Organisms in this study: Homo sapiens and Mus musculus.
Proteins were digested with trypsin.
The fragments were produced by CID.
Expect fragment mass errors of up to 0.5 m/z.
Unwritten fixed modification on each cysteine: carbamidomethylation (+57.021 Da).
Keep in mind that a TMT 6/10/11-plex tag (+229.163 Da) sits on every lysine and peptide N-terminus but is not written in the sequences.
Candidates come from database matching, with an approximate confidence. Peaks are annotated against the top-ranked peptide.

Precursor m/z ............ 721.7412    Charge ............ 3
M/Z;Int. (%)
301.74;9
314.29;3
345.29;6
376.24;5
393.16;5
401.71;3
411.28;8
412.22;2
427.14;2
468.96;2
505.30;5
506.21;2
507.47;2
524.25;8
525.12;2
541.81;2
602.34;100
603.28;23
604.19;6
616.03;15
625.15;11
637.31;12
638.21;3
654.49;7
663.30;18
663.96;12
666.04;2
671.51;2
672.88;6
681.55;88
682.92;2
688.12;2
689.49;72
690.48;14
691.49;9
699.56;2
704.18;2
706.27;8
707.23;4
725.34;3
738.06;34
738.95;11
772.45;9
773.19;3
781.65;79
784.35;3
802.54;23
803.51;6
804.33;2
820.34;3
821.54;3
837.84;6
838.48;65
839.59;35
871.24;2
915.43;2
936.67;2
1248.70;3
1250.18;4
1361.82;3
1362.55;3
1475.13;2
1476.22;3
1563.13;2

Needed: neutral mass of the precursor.
Using (m/z − 1.00728) × 3, the mass is 2162.202 Da.

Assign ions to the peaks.
376.24 (y1 +K); 505.30 (y2 +E); 602.34 (y3 +P); 301.74 (y3(2+)); 689.49 (y4 +S); 345.29 (y4(2+)); 802.54 (y5 +I); 401.71 (y5(2+)); 663.30 (y10(2+)); 838.48 (b5); 1248.70 (b9); 625.15 (b9(2+)); 1361.82 (b10 +I); 681.55 (b10(2+)); 738.06 (b11(2+) +I); 781.65 (b12(2+) +S); 671.51 (y4-H2O); 654.49 (y10-H2O(2+)); 616.03 (b9-H2O(2+)); 772.45 (b12-H2O(2+)); 506.21 (y2 13C); 603.28 (y3 13C); 690.48 (y4 13C); 803.51 (y5 13C); 839.59 (b5 13C)

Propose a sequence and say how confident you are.
FNLSFPPSEIISPEK
Match confidence: 99%

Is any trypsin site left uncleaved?
None.

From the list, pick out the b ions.
b5, b9, b10, b11 and b12.

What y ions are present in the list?
y1, y2, y3, y4, y5 and y10.